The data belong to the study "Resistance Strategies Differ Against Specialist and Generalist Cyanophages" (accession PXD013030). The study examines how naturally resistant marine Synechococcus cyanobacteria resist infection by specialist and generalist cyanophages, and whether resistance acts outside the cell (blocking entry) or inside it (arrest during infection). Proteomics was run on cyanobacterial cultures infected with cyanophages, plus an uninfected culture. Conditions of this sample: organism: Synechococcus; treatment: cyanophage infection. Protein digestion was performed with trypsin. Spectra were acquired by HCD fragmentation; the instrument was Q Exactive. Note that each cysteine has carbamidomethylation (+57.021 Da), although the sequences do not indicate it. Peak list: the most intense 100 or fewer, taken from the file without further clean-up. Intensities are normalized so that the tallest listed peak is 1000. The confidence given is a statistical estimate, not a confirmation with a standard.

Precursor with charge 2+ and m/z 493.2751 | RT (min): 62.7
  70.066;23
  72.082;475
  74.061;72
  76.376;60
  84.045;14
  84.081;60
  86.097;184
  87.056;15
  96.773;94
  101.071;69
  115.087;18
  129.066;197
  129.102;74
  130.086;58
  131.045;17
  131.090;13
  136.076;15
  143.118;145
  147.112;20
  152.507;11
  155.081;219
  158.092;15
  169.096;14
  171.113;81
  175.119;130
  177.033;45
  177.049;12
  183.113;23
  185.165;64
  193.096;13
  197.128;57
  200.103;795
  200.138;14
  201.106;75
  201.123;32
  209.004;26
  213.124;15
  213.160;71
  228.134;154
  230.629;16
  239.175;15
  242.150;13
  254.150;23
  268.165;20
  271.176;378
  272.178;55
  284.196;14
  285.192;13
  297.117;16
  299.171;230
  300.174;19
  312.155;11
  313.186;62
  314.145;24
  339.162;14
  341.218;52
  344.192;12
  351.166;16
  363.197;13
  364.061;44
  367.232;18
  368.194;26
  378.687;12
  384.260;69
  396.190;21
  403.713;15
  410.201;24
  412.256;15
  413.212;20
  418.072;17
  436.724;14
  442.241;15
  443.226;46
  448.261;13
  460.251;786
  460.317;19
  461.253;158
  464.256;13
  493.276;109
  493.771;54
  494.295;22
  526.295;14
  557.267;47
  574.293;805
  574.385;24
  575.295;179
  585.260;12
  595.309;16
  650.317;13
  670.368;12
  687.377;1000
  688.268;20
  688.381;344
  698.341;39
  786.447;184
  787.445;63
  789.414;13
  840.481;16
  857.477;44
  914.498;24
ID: AGAVLNPSTR
Confidence in the match: 0.99
Elemental formula: C41H72N14O14
Monoisotopic mass: 984.5352 Da
Precursor error: +0.4 ppm
Explained intensity: 82%
Bond coverage: 8 of 9
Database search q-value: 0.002
Precursor neutral mass: 984.536 Da
Order not fixed by the main ion series: S8-T9
Peaks accounted for: [(70.07, "immonium P"), (72.08, "immonium V"), (74.06, "immonium T"), (86.10, "immonium L/I"), (87.06, "immonium N"), (101.07, "a(2)"), (129.07, "b(2)"), (143.12, "internal AV-CO"), (158.09, "y(1)-NH3"), (171.11, "internal AV"), (175.12, "y(1)"), (185.17, "internal VL-CO"), (200.10, "b(3)"), (200.14, "internal LN-CO"), (201.11, "b(3) 13C"), (213.16, "internal VL"), (228.13, "internal LN"), (271.18, "a(4)"), (272.18, "a(4) 13C"), (284.20, "internal AVL"), (299.17, "b(4)"), (300.17, "b(4) 13C"), (341.22, "internal GAVL"), (344.19, "y(6)++"), (363.20, "y(3)"), (384.26, "a(5)"), (412.26, "b(5)"), (442.24, "y(4)-H2O"), (443.23, "y(4)-NH3"), (460.25, "y(4)"), (461.25, "y(4) 13C"), (493.28, "parent++"), (526.30, "b(6)"), (557.27, "y(5)-NH3"), (574.29, "y(5)"), (575.30, "y(5) 13C"), (687.38, "y(6)"), (688.38, "y(6) 13C"), (786.45, "y(7)"), (787.45, "y(7) 13C"), (857.48, "y(8)"), (914.50, "y(9)")]